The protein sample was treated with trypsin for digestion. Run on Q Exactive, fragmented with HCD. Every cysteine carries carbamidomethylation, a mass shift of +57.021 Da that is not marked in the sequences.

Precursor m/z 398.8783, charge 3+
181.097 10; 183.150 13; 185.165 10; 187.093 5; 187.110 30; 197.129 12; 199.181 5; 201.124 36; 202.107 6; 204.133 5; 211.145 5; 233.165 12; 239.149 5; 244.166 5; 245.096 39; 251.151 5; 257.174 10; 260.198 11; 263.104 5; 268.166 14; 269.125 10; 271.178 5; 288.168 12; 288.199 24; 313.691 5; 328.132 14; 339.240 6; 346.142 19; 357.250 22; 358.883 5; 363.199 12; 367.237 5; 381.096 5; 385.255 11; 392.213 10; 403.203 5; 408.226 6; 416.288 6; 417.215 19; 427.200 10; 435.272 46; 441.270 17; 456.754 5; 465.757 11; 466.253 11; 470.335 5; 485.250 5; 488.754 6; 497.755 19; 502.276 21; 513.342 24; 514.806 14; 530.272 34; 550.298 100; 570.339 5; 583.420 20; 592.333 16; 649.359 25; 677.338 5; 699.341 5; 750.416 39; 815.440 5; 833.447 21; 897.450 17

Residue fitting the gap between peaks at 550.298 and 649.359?
Delta = 99.061; match: valine (V) (residue mass 99.068).

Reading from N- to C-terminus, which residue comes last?
Residue: arginine (R).

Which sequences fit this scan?
SIPM[Oxidation]TVDFIR
Confidence: secure

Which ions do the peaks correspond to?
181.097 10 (n/a); 183.150 13 (n/a); 185.165 10 (n/a); 187.093 5 (n/a); 187.110 30 (n/a); 197.129 12 (n/a); 199.181 5 (n/a); 201.124 36 (b2); 202.107 6 (n/a); 204.133 5 (n/a); 211.145 5 (n/a); 233.165 12 (n/a); 239.149 5 (n/a); 244.166 5 (n/a); 245.096 39 (n/a); 251.151 5 (n/a); 257.174 10 (n/a); 260.198 11 (n/a); 263.104 5 (n/a); 268.166 14 (n/a); 269.125 10 (n/a); 271.178 5 (y2-NH3); 288.168 12 (n/a); 288.199 24 (y2); 313.691 5 (n/a); 328.132 14 (internal PM[Oxidation]T-H2O); 339.240 6 (n/a); 346.142 19 (internal PM[Oxidation]T); 357.250 22 (n/a); 358.883 5 (n/a); 363.199 12 (n/a); 367.237 5 (n/a); 381.096 5 (n/a); 385.255 11 (n/a); 392.213 10 (n/a); 403.203 5 (n/a); 408.226 6 (n/a); 416.288 6 (n/a); 417.215 19 (n/a); 427.200 10 (b4-H2O); 435.272 46 (y3); 441.270 17 (n/a); 456.754 5 (n/a); 465.757 11 (y8-CH4SO++); 466.253 11 (n/a); 470.335 5 (n/a); 485.250 5 (n/a); 488.754 6 (y8-H2O++); 497.755 19 (y8++); 502.276 21 (n/a); 513.342 24 (n/a); 514.806 14 (n/a); 530.272 34 (n/a); 550.298 100 (y4); 570.339 5 (n/a); 583.420 20 (n/a); 592.333 16 (n/a); 649.359 25 (y5); 677.338 5 (n/a); 699.341 5 (n/a); 750.416 39 (y6); 815.440 5 (n/a); 833.447 21 (y7-CH4SO); 897.450 17 (y7)

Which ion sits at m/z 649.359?
The signal at m/z 649.359 is annotated y5: the last 5 residues (VDFIR), charge 1+.